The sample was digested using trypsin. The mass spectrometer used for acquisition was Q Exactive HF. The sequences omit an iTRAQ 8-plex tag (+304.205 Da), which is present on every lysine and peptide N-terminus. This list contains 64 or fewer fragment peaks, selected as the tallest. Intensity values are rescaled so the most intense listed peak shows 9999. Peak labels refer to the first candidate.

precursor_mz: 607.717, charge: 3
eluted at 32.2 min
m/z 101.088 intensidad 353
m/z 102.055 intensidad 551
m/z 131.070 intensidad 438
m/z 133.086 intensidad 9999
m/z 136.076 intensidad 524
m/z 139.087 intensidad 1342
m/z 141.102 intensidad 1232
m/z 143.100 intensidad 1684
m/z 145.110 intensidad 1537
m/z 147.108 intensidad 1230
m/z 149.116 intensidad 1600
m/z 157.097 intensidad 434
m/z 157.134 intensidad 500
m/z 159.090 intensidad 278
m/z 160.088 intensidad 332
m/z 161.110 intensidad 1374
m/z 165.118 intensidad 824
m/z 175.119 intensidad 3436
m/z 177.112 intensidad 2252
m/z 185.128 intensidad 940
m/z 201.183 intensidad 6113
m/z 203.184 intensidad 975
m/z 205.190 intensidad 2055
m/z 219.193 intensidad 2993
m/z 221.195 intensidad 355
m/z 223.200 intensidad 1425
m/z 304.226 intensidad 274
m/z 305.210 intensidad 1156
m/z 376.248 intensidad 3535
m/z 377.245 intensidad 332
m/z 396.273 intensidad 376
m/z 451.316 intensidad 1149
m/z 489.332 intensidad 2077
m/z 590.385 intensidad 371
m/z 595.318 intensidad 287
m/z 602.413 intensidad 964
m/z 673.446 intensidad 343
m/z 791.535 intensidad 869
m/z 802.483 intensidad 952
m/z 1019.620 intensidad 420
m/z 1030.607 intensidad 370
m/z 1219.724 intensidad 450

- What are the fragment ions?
    102.055 imm E
  175.119 y1
  305.210 whole tag
  376.248 b1
  396.273 y4^2
  489.332 b2
  590.385 y2-NH3
  602.413 b3
  673.446 b4
  791.535 y4
  802.483 b5
  1030.607 b7
  1219.724 y8

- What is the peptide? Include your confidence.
  - ALLAELDALKR, 99%

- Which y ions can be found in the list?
  y1, y4 and y8.

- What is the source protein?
  Neuronal intermediate filament family member 2 (A0A3Q1G6P4), residues 105 to 115.